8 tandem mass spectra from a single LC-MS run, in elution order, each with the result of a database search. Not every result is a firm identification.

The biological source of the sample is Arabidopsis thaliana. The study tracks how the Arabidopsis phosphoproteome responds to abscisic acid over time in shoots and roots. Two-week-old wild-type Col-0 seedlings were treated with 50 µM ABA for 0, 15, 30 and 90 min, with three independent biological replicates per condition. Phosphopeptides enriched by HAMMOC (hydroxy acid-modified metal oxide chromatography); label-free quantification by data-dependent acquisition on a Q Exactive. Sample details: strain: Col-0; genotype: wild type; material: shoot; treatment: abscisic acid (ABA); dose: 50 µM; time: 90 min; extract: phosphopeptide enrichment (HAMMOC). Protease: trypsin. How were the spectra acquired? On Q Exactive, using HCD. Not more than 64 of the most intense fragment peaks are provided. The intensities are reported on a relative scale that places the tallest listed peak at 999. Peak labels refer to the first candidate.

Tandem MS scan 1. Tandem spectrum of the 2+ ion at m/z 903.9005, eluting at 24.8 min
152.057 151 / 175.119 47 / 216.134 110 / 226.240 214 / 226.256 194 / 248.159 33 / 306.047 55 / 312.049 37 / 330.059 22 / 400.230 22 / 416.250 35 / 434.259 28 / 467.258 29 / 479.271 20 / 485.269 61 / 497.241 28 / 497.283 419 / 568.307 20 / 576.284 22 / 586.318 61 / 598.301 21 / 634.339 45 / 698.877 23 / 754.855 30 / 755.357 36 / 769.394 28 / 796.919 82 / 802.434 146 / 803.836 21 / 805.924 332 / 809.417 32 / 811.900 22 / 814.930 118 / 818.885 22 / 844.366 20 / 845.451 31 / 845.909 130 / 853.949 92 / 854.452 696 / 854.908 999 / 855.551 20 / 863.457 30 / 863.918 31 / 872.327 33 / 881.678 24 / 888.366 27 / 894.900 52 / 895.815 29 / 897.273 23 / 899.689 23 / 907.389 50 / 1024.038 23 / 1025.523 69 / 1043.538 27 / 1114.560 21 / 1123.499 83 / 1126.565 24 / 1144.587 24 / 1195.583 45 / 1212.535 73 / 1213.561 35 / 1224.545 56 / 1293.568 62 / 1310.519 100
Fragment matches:
- 854.91: precursor-H3PO4++
- 497.28: y(5)
- 802.43: y(8)
- 216.13: internal SK
- 1310.52: b(12)
- 1123.50: y(11)
- 1212.54: b(12)-H3PO4
- 1025.52: y(11)-H3PO4
- 1293.57: y(13)-H3PO4
- 485.27: b(5)-H3PO4
- 586.32: b(6)-H3PO4
- 1224.55: y(12)
- 894.90: precursor-H2O++
- 907.39: b(9)-H3PO4
- 175.12: y(1)
- 634.34: y(6)
- 755.36: y(15)-H3PO4++ M+1
- 416.25: b(4)
- 754.86: y(15)-H3PO4++
- 1126.57: y(12)-H3PO4
- 400.23: y(4)
- 803.84: y(15)++
- 844.37: y(16)-H2O++
Potential peptides:
1. TVSKS[Phospho]TPGS[Phospho]PAHPPGAR (0.98)
Modifications: phosphorylation on S5 and phosphorylation on S9
Precursor error: +0.1 ppm
Bonds covered: 9 of 16
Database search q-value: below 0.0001

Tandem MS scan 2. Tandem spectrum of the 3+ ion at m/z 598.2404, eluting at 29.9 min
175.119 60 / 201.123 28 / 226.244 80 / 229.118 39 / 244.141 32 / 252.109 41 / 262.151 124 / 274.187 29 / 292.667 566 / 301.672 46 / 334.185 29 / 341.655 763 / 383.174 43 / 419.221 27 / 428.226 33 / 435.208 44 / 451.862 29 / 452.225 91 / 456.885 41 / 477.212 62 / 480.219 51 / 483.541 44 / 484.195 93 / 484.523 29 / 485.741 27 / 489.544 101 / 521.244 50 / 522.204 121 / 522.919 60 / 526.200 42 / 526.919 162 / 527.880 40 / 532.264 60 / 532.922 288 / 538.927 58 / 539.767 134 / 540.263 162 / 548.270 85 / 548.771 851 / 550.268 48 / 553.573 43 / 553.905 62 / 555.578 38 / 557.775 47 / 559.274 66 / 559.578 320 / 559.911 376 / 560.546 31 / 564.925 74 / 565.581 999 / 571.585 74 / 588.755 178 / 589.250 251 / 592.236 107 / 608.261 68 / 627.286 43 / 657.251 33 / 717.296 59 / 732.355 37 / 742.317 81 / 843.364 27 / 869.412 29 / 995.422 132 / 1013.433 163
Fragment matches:
- 565.58: precursor-H3PO4+++
- 341.66: y(5)++
- 292.67: y(5)-H3PO4++
- 1013.43: b(9)-H3PO4
- 262.15: y(2)
- 522.20: y(12)+++
- 592.24: precursor-H2O+++
- 452.23: a(4)
- 742.32: b(6)
- 608.26: y(10)-H3PO4++
- 477.21: y(8)-H3PO4++
- 175.12: y(1)
- 717.30: b(12)-H3PO4++
- 480.22: b(4)
- 383.17: y(6)-H3PO4++
- 627.29: b(5)
- 526.20: y(8)++
- 252.11: internal NH
- 229.12: b(2)
- 657.25: y(10)++
- 244.14: y(2)-H2O
- 560.55: y(13)+++
- 201.12: a(2)
- 843.36: b(7)
Potential peptides:
1. LDNHFDTST[Phospho]PRS[Phospho]SR (0.70)
2. LDNHFDTST[Phospho]PRSS[Phospho]R (0.25)
The doubt is over which residue is modified.

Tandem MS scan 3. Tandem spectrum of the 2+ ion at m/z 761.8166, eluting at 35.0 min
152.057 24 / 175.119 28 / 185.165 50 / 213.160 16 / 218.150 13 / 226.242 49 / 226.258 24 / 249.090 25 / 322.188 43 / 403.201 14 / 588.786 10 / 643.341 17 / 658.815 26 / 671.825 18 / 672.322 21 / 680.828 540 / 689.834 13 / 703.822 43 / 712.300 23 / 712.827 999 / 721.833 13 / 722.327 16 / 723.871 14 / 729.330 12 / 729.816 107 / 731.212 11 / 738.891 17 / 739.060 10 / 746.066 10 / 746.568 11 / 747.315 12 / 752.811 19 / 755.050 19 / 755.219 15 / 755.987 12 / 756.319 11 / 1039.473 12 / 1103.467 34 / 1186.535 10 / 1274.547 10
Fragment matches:
- 712.83: precursor-H3PO4++
- 729.82: precursor-CH4SO++
- 322.19: y(2)
- 1103.47: b(9)-H3PO4
- 175.12: y(1)
- 249.09: b(2)
- 752.81: precursor-H2O++
- 403.20: y(6)-H3PO4++
- 756.32: y(5)-H2O
- 588.79: y(9)-H3PO4++
- 1274.55: y(9)
Potential peptides:
1. TM[Oxidation]LEEERES[Phospho]FR (0.90)
Modifications: oxidation on M2 and phosphorylation on S9
Precursor error: +1.0 ppm
Bonds covered: 3 of 10
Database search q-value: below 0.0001

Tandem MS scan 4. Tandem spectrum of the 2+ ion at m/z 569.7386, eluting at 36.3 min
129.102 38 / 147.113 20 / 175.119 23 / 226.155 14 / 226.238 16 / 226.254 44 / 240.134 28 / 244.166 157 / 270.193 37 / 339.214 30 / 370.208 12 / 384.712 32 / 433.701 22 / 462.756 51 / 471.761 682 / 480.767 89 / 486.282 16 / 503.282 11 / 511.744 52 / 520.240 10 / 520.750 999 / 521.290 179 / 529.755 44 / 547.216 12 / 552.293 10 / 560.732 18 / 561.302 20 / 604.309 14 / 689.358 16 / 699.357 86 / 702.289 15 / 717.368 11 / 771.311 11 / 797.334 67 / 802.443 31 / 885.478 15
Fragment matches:
- 520.75: precursor-H3PO4++
- 244.17: y(2)
- 797.33: b(7)-H3PO4
- 129.10: y(1)-H2O
- 270.19: b(2)
- 339.21: b(3)-H3PO4
- 147.11: y(1)
- 560.73: precursor-H2O++
- 486.28: b(4)-H3PO4
- 702.29: y(6)
- 604.31: y(6)-H3PO4
- 226.16: y(2)-H2O
- 370.21: y(4)-H3PO4
- 771.31: y(7)-H3PO4
Potential peptides:
1. RLS[Phospho]FSGS[Phospho]PK (0.95)
Modifications: phosphorylation on S3 and phosphorylation on S7
Precursor error: +0.5 ppm
Bonds covered: 4 of 8
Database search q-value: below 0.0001

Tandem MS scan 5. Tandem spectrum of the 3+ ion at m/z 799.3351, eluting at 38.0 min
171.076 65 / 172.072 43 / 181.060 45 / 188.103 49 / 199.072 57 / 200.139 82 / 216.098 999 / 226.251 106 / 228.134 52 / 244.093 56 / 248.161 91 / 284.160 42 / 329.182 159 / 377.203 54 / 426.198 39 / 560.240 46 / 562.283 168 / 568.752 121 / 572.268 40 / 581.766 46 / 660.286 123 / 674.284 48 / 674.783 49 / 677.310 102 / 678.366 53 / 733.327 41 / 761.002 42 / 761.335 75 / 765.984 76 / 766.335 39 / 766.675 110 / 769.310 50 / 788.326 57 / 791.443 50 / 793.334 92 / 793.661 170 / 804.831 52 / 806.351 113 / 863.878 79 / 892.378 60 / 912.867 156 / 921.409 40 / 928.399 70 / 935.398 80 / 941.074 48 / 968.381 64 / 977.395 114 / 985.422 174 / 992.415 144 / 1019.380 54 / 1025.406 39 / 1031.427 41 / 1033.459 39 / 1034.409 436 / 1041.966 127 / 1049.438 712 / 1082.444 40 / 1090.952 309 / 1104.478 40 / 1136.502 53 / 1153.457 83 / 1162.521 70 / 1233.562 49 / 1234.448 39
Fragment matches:
- 216.10: b(2)
- 1049.44: y(10)
- 1034.41: y(19)++
- 1090.95: y(20)++
- 985.42: y(19)-H3PO4++
- 793.66: precursor-NH3+++
- 562.28: y(5)
- 329.18: b(3)
- 912.87: y(17)++
- 992.42: y(9)
- 1041.97: y(20)-H3PO4++
- 660.29: y(6)-NH3
- 568.75: b(11)-H3PO4++
- 977.40: y(18)++
- 806.35: y(7)
- 766.68: precursor-H3PO4+++
- 677.31: y(6)
- 793.33: precursor-H2O+++
- 248.16: y(2)
- 200.14: internal NI-CO
- 935.40: y(8)
- 863.88: y(17)-H3PO4++
- 1162.52: y(11)
- 928.40: y(18)-H3PO4++
- 968.38: y(18)-H2O++
- 199.07: b(2)-NH3
- 244.09: internal NE
- 377.20: y(3)
- 1136.50: b(11)-H3PO4
- 804.83: y(15)++
- 228.13: internal NI
- 769.31: y(14)++
- 1233.56: y(12)
- 188.10: a(2)
- 674.78: b(12)++ M+1
- 674.28: b(12)++
- 581.77: y(11)++
- 1031.43: y(10)-H2O
- 572.27: b(5)
- 1082.44: y(20)-NH3++
- 1025.41: y(19)-H2O++
- 426.20: b(4)-NH3
Potential peptides:
1. TNINESEAHS[Phospho]AIGGEEDGQETK (0.95)
Modifications: phosphorylation on S10
Precursor error: +0.9 ppm
Bonds covered: 16 of 21
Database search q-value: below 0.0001

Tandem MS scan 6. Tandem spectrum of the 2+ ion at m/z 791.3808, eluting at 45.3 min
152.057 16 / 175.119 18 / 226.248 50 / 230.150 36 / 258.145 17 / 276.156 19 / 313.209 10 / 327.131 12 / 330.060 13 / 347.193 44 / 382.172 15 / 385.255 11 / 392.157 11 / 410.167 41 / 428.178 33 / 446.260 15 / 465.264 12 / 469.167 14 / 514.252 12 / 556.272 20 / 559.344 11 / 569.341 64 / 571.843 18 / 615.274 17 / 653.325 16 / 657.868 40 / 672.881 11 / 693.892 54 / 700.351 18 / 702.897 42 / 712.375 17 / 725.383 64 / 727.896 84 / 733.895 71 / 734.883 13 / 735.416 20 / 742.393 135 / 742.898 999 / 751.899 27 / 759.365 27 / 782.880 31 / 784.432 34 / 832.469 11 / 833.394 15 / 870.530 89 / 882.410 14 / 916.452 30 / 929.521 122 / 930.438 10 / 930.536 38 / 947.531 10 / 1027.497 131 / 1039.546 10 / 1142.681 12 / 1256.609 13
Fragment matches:
- 742.39: precursor-H3PO4++
- 784.43: y(8)-H3PO4
- 782.88: precursor-NH3++
- 175.12: y(1)
- 700.35: b(6)
- 882.41: y(8)
- 1256.61: y(12)-H3PO4
Potential peptides:
1. KVEEDVPVS[Phospho]SGISR (0.20)
2. KVEEDVPVSS[Phospho]GISR (0.20)
3. KVEEDVPVSSGIS[Phospho]R (0.15)
4. other (0.45)
The doubt is over which residue is modified.

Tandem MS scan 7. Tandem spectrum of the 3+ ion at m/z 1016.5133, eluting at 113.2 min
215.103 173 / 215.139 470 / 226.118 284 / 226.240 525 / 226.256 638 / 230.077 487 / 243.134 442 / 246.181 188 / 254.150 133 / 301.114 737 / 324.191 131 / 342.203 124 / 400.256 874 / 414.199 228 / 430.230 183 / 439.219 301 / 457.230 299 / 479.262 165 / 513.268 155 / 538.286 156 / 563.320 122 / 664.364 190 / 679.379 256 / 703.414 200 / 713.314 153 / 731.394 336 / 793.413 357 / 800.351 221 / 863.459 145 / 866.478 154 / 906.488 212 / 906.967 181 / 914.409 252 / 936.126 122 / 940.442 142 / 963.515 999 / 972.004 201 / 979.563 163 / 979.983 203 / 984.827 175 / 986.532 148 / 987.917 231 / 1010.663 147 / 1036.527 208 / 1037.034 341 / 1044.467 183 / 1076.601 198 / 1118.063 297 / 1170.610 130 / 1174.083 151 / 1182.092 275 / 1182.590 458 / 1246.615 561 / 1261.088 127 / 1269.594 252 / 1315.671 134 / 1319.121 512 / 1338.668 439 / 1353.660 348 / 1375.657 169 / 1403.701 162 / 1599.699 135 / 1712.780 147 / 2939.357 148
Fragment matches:
- 1246.62: y(21)++
- 215.14: a(2)
- 1182.59: y(20)++ M+1
- 243.13: b(2)
- 1353.66: y(23)++
- 1037.03: y(18)++ M+1
- 439.22: b(4)-H2O
- 457.23: b(4)
- 1118.06: y(19)++
- 1182.09: y(20)++
- 1036.53: y(18)++
- 979.98: y(17)++
- 246.18: y(2)
- 538.29: y(4)
- 324.19: b(3)-H2O
- 342.20: b(3)
Potential peptides:
1. ELVDVEQYLM[Oxidation]SGTLSEITKEDLYEVK (0.90)
Modifications: oxidation on M10
Precursor error: +7.8 ppm
Bonds covered: 10 of 25
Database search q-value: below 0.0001

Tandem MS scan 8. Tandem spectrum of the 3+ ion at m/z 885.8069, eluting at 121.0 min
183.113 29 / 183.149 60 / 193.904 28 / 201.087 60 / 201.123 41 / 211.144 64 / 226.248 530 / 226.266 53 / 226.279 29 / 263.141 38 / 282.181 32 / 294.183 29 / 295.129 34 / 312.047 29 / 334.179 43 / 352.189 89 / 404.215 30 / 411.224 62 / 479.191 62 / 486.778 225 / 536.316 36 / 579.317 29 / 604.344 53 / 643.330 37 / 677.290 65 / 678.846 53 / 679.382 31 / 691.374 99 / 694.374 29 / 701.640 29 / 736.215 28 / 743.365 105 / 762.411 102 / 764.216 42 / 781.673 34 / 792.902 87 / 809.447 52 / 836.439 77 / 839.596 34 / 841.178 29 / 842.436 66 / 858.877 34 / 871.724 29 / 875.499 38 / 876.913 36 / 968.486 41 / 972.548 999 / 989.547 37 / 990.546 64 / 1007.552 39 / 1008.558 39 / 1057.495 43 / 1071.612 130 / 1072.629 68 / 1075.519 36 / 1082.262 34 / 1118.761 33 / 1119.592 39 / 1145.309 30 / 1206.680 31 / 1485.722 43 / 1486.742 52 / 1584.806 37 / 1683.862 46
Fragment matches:
- 972.55: y(10)
- 486.78: y(10)++
- 1071.61: y(11)
- 762.41: y(8)
- 691.37: y(7)
- 677.29: b(6)
- 211.14: internal PL
- 479.19: b(4)
- 411.22: internal PLAE
- 201.09: internal AE
- 183.15: internal PL-CO
- 604.34: y(6)
- 1683.86: b(16)
- 1485.72: b(14)
- 1057.50: b(10)-H2O
- 201.12: internal LS
- 875.50: y(9)
- 1584.81: b(15)
- 536.32: y(11)++
- 1075.52: b(10)
- 282.18: internal PLA
- 579.32: b(6)-H3PO4
- 183.11: internal LS-H2O
Potential peptides:
1. TS[Phospho]PLPTPLSTPLAEVVPLASSVAATR (0.70)
2. T[Phospho]SPLPTPLSTPLAEVVPLASSVAATR (0.20)
The doubt is over which residue is modified.